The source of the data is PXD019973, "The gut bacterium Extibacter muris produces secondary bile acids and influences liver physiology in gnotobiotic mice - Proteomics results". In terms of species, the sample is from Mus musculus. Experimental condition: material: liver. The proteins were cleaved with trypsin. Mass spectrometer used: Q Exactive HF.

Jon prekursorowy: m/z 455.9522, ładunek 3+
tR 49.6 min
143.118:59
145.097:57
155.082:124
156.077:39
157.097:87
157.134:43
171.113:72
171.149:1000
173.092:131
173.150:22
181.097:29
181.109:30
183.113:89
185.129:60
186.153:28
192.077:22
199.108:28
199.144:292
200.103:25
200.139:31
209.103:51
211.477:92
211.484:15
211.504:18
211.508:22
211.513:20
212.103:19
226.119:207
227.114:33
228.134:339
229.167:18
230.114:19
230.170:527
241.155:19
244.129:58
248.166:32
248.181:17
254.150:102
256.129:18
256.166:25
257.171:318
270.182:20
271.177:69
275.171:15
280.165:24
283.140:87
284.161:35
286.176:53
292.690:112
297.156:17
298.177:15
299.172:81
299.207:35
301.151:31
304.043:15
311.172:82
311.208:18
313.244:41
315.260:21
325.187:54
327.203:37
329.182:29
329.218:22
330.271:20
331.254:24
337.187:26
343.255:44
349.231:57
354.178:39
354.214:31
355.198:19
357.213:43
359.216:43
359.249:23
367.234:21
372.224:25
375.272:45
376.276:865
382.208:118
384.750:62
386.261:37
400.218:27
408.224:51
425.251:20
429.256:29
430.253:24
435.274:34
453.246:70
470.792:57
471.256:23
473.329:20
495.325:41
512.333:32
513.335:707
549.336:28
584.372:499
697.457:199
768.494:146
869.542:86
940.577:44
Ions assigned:
376.28 y1+ +K[+229.1629]
513.34 y2+ +H
257.17 y2++
584.37 y3+ +A
292.69 y3++
697.46 y4+ +L
349.23 y4++
768.49 y5+ +A
384.75 y5++
869.54 y6+ +T
435.27 y6++
940.58 y7+ +A
470.79 y7++
199.14 b2+ +VV
270.18 b3+ +A
327.20 b4+ +G
359.25 y1-NH3+
495.33 y2-H2O+
171.15 a2+
299.21 a4+
143.12 int(VA-CO)
145.10 int(AT-CO)
155.08 int(AT-H2O)
157.10 int(GV)
157.13 int(AL-CO)
171.11 int(VA)
173.09 int(AT)
181.11 int(AH-CO)
185.13 int(AL)
209.10 int(AH)
226.12 int(ATA-H2O)
228.13 int(VAG)
244.13 int(ATA)
256.17 int(ALA)
286.18 int(TAL)
299.17 int(AGVA)
329.18 int(GVAT)
357.21 int(ATAL)
230.17 tag ion
Matches:
#1 VVAGVATALAHK[+229.1629]: 0.99
PTMs: a TMT 6/10/11-plex tag on K12
Molecular formula: C59[13C]4H109N16[15N]O16
Calculated mass: 1364.8343 Da
Precursor mass error: +0.4 ppm
Matched intensity: 76%
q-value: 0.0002
Precursor neutral mass: 1364.835 Da
Residues whose order the peaks leave open: none